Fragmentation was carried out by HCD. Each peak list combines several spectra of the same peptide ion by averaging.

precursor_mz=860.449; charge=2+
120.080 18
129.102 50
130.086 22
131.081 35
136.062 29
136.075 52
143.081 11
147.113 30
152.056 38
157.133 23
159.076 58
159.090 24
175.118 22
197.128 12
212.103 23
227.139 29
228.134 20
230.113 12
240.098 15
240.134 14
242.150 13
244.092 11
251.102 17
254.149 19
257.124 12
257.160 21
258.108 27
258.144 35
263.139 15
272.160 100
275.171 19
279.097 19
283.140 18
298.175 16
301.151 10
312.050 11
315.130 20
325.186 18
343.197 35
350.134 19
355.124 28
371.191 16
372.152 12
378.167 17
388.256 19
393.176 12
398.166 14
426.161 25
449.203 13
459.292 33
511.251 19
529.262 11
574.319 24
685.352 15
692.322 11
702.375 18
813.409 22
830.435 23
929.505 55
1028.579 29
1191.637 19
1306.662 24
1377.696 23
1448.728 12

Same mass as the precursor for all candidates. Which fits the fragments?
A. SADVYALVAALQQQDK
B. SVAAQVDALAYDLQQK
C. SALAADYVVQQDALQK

Selected: C, SALAADYVVQQDALQK. The b and y ions that match come to 3 for A, 3 for B and 18 for C.

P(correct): 99%
Matched peaks: {"129.102": "y(1)-H2O", "130.086": "y(1)-NH3", "131.081": "a(2)", "136.075": "immonium Y", "143.081": "internal AA", "147.113": "y(1)", "159.076": "b(2)", "228.134": "internal VQ", "242.150": "internal LQ", "244.092": "internal QD", "251.102": "internal DY-CO", "254.149": "b(3)-H2O", "257.124": "internal QQ", "257.160": "y(2)-H2O", "258.108": "internal AAD", "258.144": "y(2)-NH3", "263.139": "internal YV", "272.160": "b(3)", "275.171": "y(2)", "279.097": "internal DY", "315.130": "internal QDA", "325.186": "b(4)-H2O", "343.197": "b(4)", "350.134": "internal ADY", "371.191": "internal LAAD", "372.152": "internal QQD", "378.167": "internal DYV", "388.256": "y(3)", "449.203": "internal ADYV", "459.292": "y(4)", "511.251": "b(6)-H2O", "529.262": "b(6)", "574.319": "y(5)", "685.352": "y(6)-NH3", "692.322": "b(7)", "702.375": "y(6)", "813.409": "y(7)-NH3", "830.435": "y(7)", "929.505": "y(8)", "1028.579": "y(9)", "1191.637": "y(10)", "1306.662": "y(11)", "1377.696": "y(12)", "1448.728": "y(13)"}